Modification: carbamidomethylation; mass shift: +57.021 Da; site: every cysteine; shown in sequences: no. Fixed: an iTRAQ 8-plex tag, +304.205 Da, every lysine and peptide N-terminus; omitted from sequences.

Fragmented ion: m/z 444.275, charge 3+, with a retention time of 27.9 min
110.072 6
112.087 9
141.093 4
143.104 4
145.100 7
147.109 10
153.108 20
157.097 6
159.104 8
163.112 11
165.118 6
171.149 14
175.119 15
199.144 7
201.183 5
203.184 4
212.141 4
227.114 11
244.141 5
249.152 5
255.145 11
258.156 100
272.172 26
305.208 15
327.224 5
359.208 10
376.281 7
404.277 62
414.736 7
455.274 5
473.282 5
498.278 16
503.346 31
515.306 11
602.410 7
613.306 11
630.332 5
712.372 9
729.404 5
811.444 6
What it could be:
1. VVVVDSRPR - secure
Modifications: only the fixed ones; Formula: C51[13C]7H103N18[15N]O16; Calculated mass: 1329.8035 Da; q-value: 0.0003; Source protein: Translation initiation factor eIF2B subunit delta (EIF2B4, A0A8C2P2C5); Protein's organism: Capra hircus; Neutral mass: 1329.803 Da
Fragment assignments:
mz,ion
258.156,y4^2
404.277,b1
503.346,b2
272.172,y2
498.278,y4-NH3
175.119,y1
171.149,int. VV-CO
613.306,y5-NH3
255.145,y2-NH3
515.306,y4
712.372,y6-NH3
112.087,imm R-NH3
602.410,b3
376.281,a1
199.144,int. VV
414.736,y7^2
811.444,y7-NH3
729.404,y6
455.274,y8-H2O^2
244.141,int. SR
630.332,y5
249.152,y4-H2O^2

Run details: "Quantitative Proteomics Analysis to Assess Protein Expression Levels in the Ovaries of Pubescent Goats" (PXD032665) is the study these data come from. Sample species: Capra hircus. Sample details: strain: Anhui white goat; material: ovary; itraq mix: prepubertal and pubertal ovaries. Digestion: trypsin. Spectra were acquired on Q Exactive HF.